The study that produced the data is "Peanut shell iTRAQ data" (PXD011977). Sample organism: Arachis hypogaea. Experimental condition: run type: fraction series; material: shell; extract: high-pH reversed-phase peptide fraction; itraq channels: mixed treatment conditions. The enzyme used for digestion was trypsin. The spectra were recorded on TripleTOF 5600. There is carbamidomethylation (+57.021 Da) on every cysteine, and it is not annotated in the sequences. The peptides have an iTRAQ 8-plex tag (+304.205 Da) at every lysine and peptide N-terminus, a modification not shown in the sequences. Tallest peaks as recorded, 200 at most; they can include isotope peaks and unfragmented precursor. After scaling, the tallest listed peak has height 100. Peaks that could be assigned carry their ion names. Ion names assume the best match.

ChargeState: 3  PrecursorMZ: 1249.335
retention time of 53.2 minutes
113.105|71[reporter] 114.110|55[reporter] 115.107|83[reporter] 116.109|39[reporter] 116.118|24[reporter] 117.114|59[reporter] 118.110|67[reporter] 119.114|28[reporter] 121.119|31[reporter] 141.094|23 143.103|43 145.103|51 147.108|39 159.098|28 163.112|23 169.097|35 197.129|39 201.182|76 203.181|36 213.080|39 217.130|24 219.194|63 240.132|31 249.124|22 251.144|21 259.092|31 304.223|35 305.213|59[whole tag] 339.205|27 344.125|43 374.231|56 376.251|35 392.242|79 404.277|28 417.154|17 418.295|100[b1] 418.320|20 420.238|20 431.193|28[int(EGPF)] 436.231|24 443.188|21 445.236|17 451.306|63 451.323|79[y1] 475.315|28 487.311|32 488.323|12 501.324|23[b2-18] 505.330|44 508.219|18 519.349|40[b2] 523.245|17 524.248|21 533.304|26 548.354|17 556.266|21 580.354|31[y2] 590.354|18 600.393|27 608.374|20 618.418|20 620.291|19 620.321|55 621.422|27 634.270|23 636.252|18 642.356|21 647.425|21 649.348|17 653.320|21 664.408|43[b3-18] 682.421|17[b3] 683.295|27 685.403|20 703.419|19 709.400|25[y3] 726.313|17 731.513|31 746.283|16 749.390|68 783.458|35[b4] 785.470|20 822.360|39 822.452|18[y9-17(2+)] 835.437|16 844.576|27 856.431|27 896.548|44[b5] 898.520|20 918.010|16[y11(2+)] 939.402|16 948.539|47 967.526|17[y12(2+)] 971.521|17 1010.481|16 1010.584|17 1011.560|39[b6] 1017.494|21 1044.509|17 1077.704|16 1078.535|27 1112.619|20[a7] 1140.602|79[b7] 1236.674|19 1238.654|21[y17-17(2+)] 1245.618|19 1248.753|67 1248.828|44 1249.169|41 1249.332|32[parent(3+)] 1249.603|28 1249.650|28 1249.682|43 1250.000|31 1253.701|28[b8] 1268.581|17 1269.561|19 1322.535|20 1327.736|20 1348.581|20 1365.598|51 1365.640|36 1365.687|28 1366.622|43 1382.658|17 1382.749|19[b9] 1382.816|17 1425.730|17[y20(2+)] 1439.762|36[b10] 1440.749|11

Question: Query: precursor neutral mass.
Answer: 3744.983 Da, calculated as (m/z − 1.00728) × 3.

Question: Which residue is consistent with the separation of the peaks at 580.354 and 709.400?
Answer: The distance between the peaks is 129.046, which fits the residue mass of glutamate (E), 129.043.

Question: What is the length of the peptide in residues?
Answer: Residue count: 25.

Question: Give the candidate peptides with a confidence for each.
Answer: LTYTLDEIEGPFEVSSDGTVKFEEK
Confidence: 99%

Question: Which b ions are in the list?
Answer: b1, b2, b3, b4, b5, b6, b7, b8, b9 and b10.